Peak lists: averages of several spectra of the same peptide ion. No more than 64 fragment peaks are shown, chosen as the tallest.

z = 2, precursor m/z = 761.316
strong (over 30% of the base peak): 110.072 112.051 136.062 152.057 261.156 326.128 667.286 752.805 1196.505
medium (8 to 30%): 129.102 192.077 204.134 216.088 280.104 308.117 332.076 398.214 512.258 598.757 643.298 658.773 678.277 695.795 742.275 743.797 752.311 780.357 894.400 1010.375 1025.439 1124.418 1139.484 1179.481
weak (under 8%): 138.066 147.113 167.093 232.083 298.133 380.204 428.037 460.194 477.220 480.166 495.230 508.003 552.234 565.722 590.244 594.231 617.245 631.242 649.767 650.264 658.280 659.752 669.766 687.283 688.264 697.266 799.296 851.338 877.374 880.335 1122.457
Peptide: MGHGNMNHMNHGGK
Confidence: high, 99%
Chemical formula: C59H92N24O18S3; Calculated mass: 1520.6184 Da; Matched intensity: 65%; Source protein: Multicopper oxidase CueO (cueO, P36649); Position in protein: 388-401; Taxon: Escherichia coli
Annotated peaks: 110.07 [immonium H]; 129.10 [y(1)-H2O]; 147.11 [y(1)]; 204.13 [y(2)]; 261.16 [y(3)]; 298.13 [a(3)]; 308.12 [b(3)-H2O]; 326.13 [b(3)]; 380.20 [y(4)-H2O]; 398.21 [y(4)]; 480.17 [b(5)-NH3]; 495.23 [y(5)-NH3]; 512.26 [y(5)]; 590.24 [y(11)-NH3 2+]; 598.76 [y(11) 2+]; 631.24 [b(11) 2+]; 643.30 [y(6)]; 658.77 [y(12)-NH3 2+]; 659.75 [b(12) 2+]; 667.29 [y(12) 2+]; 687.28 [y(13)-NH3 2+]; 688.26 [b(13) 2+]; 695.80 [y(13) 2+]; 742.28 [b(7)]; 752.31 [prec-H2O 2+]; 752.81 [prec-NH3 2+]; 780.36 [y(7)]; 877.37 [y(8)-NH3]; 894.40 [y(8)]; 1010.38 [b(9)]; 1025.44 [y(9)]; 1122.46 [y(10)-NH3]; 1124.42 [b(10)]; 1139.48 [y(10)]; 1179.48 [y(11)-NH3]; 1196.51 [y(11)]

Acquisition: The biological source of the sample is Escherichia coli. Fragmented using HCD.